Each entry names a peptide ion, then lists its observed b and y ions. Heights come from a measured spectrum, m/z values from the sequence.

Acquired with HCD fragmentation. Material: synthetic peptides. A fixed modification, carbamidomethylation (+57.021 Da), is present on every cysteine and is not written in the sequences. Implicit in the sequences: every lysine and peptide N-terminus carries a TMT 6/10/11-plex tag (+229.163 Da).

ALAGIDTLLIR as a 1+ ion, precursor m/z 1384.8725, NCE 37
175.1190; 0.24 <y1>
301.2073; 0.24 <b1>
401.2871; 0.07 <y3>
414.2914; 0.29 <b2>
485.3285; 0.32 <b3>
514.3712; 0.11 <y4>
542.3500; 0.39 <b4>
615.4188; 1.00 <y5>
655.4340; 0.24 <b5>
730.4457; 0.08 <y6>
770.4610; 0.66 <b6>
843.5298; 0.06 <y7>
871.5087; 0.45 <b7>
984.5927; 0.53 <b8>
1097.6768; 0.49 <b9>
1210.7609; 0.20 <b10>

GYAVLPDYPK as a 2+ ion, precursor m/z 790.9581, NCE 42
287.1917; 0.37 <b1>
376.2757; 0.39 <y1>
450.2550; 0.57 <b2>
473.3285; 0.76 <y2>
481.2814; 0.01 <y6^2>
521.2921; 1.00 <b3>
620.3605; 0.60 <b4>
636.3918; 0.24 <y3>
733.4446; 0.18 <b5>
751.4188; 0.02 <y4>
848.4716; 0.12 <y5>
945.5243; 0.07 <b7>
961.5556; 0.02 <y6>

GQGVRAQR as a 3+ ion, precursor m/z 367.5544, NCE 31
175.1190; 0.40 <y1>
187.6110; 0.01 <y3^2>
265.6615; 0.03 <y4^2>
287.1917; 0.07 <b1>
303.1775; 0.08 <y2>
343.7065; 0.05 <y6^2>
364.2242; 0.14 <b5^2>
374.2146; 0.32 <y3>
399.7428; 0.08 <b6^2>
407.7357; 0.04 <y7^2>
415.2502; 0.16 <b2>
463.7721; 0.24 <b7^2>
472.2717; 1.00 <b3>
571.3401; 0.09 <b4>

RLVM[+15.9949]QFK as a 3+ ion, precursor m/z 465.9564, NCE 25
193.6393; 0.09 <b1^2>
250.1813; 0.14 <b2^2>
262.1757; 0.10 <y2^2>
299.7155; 0.12 <b3^2>
326.2050; 0.05 <y3^2>
373.2332; 0.36 <b4^2>
376.2757; 1.00 <y1>
386.2713; 0.03 <b1>
399.7227; 0.22 <y4^2>
437.2625; 0.38 <b5^2>
510.7967; 0.16 <b6^2>
523.3442; 0.97 <y2>
651.4027; 0.64 <y3>
798.4381; 0.05 <y4>
897.5065; 0.07 <y5>
1010.5906; 0.05 <y6>

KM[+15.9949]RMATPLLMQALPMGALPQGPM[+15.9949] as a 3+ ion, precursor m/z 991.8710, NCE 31
166.0532; 0.06 <y1>
263.1060; 0.46 <y2>
320.1275; 0.56 <y3>
448.1860; 0.05 <y4>
545.2388; 1.00 <y5>
658.3229; 0.07 <y6>
702.4170; 0.03 <b8^2>
758.9590; 0.04 <b9^2>
824.4792; 0.05 <b10^2>
888.5085; 0.12 <b11^2>
924.0271; 0.39 <b12^2>
980.5692; 0.50 <b13^2>
1014.4747; 0.05 <y10>
1094.6157; 0.03 <b15^2>
1123.1265; 0.08 <b16^2>
1158.6450; 0.25 <b17^2>
1215.1871; 0.23 <b18^2>
1327.7428; 0.03 <b20^2>

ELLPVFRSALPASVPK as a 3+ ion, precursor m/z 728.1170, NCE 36
237.1679; 0.03 <y2^2>
359.2128; 0.24 <b1>
376.2757; 0.08 <y1>
414.2631; 0.06 <y6^2>
472.2969; 0.24 <b2>
473.3285; 1.00 <y2>
542.8395; 0.12 <b7^2>
572.3969; 0.06 <y3>
585.3809; 0.38 <b3>
621.8740; 0.08 <b9^2>
627.8902; 0.02 <y10^2>
659.4290; 0.09 <y4>
678.4161; 0.15 <b10^2>
682.4337; 0.01 <b4>
701.4244; 0.02 <y11^2>
726.9424; 0.03 <b11^2>
730.4661; 0.04 <y5>
762.4610; 0.05 <b12^2>
781.5021; 0.15 <b5>
799.4850; 0.33 <y13^2>
805.9770; 0.22 <b13^2>
827.5188; 0.31 <y6>
855.5112; 0.14 <b14^2>
856.0270; 0.21 <y14^2>
912.5691; 0.14 <y15^2>
928.5705; 0.04 <b6>
940.6029; 0.03 <y7>
1011.6400; 0.02 <y8>
1098.6720; 0.04 <y9>
1355.8248; 0.03 <b10>
1610.9468; 0.02 <b13>
1710.0151; 0.03 <b14>
1711.0468; 0.03 <y14>

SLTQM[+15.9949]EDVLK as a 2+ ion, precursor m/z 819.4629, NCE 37
317.2022; 0.74 <b1>
376.2757; 1.00 <y1>
430.2863; 0.55 <b2>
489.3598; 0.51 <y2>
531.3340; 0.50 <b3>
588.4282; 0.79 <y3>
659.3926; 0.48 <b4>
703.4551; 0.27 <y4>
806.4280; 0.03 <b5>
832.4977; 0.24 <y5>
935.4705; 0.03 <b6>
979.5331; 0.04 <y6>
1050.4974; 0.14 <b7>
1107.5917; 0.02 <y7>
1149.5659; 0.07 <b8>
1208.6394; 0.02 <y8>
1262.6500; 0.04 <b9>

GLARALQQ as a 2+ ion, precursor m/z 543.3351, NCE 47
147.0764; 0.40 <y1>
275.1350; 0.10 <y2>
287.1917; 0.40 <b1>
314.2106; 0.67 <b4^2>
349.7292; 0.17 <b5^2>
400.2757; 1.00 <b2>
406.2712; 0.14 <b6^2>
471.3128; 0.76 <b3>
615.3573; 0.07 <y5>
627.4139; 0.10 <b4>
686.3944; 0.10 <y6>
799.4785; 0.21 <y7>
811.5352; 0.05 <b6>

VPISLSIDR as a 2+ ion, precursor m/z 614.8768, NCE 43
175.1190; 1.00 <y1>
290.1459; 0.06 <y2>
329.2386; 0.78 <b1>
403.2299; 0.03 <y3>
426.2914; 0.03 <b2>
490.2620; 0.05 <y4>
539.3754; 0.07 <b3>
603.3461; 0.03 <y5>
626.4075; 0.11 <b4>
690.3781; 0.09 <y6>
739.4915; 0.03 <b5>
803.4622; 0.04 <y7>
826.5236; 0.05 <b6>
900.5149; 0.45 <y8>
1054.6345; 0.02 <b8>

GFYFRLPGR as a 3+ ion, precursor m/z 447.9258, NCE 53
165.1002; 0.05 <y3^2>
175.1190; 0.74 <y1>
232.1404; 0.16 <y2>
287.1917; 1.00 <b1>
329.1932; 0.57 <y3>
434.2601; 0.80 <b2>
442.2773; 0.19 <y4>
450.7501; 0.04 <b5^2>
454.7587; 0.02 <y7^2>
597.3234; 0.20 <b3>
744.3918; 0.04 <b4>

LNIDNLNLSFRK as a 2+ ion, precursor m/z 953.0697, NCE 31
343.2543; 0.45 <b1>
376.2757; 0.40 <y1>
457.2972; 0.26 <b2>
553.8478; 0.03 <y7^2>
570.3813; 0.19 <b3>
610.8693; 0.81 <y8^2>
668.3828; 0.06 <y9^2>
679.4453; 0.07 <y3>
685.4082; 0.97 <b4>
724.9248; 0.03 <y10^2>
765.4355; 0.18 <b11^2>
766.4773; 0.15 <y4>
781.9462; 0.15 <y11^2>
799.4511; 0.11 <b5>
879.5613; 0.10 <y5>
912.5352; 0.12 <b6>
993.6043; 0.18 <y6>
1106.6884; 0.10 <y7>
1139.6622; 0.08 <b8>
1220.7313; 1.00 <y8>
1226.6942; 0.07 <b9>
1335.7582; 0.34 <y9>
1529.8638; 0.10 <b11>
1562.8853; 0.35 <y11>